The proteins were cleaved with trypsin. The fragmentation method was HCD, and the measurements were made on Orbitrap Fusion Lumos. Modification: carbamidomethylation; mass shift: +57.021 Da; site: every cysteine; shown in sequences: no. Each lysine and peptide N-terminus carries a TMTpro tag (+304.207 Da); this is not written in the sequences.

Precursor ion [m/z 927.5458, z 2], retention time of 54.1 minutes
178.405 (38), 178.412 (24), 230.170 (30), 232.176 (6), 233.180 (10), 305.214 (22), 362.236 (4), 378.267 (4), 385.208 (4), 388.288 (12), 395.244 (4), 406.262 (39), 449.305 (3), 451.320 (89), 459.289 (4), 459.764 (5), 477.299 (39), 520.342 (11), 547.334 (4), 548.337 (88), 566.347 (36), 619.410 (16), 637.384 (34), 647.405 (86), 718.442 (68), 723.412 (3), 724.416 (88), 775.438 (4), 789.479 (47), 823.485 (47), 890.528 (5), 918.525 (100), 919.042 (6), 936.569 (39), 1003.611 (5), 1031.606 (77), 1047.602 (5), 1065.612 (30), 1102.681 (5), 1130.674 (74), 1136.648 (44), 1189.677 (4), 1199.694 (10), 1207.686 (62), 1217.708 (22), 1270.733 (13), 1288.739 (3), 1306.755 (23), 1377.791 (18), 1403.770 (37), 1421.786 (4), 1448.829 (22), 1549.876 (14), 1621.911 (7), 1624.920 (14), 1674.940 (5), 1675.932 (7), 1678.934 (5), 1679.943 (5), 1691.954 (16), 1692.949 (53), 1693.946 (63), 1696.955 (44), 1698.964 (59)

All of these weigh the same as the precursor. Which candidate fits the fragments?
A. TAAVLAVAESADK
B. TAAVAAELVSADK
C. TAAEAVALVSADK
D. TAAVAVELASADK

The answer is TAAVAAELVSADK, option B. b and y ions matched in the spectrum: 16 for A, 24 for B, 18 for C and 18 for D.

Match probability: 99%
Fragment annotation:
  305.214 intact tag
  378.267 a_1
  385.208 AAEL internal
  406.262 b_1
  449.305 a_2
  451.320 y_1
  459.289 b_2-H2O
  477.299 b_2
  520.342 a_3
  548.337 b_3
  566.347 y_2
  619.410 a_4
  637.384 y_3
  647.405 b_4
  718.442 b_5
  724.416 y_4
  789.479 b_6
  823.485 y_5
  890.528 a_7
  918.525 b_7
  936.569 y_6
  1003.611 a_8
  1031.606 b_8
  1047.602 y_7-H2O
  1065.612 y_7
  1102.681 a_9
  1130.674 b_9
  1136.648 y_8
  1189.677 y_9-H2O
  1199.694 b_10-H2O
  1207.686 y_9
  1217.708 b_10
  1270.733 b_11-H2O
  1288.739 b_11
  1306.755 y_10
  1377.791 y_11
  1403.770 b_12
  1448.829 y_12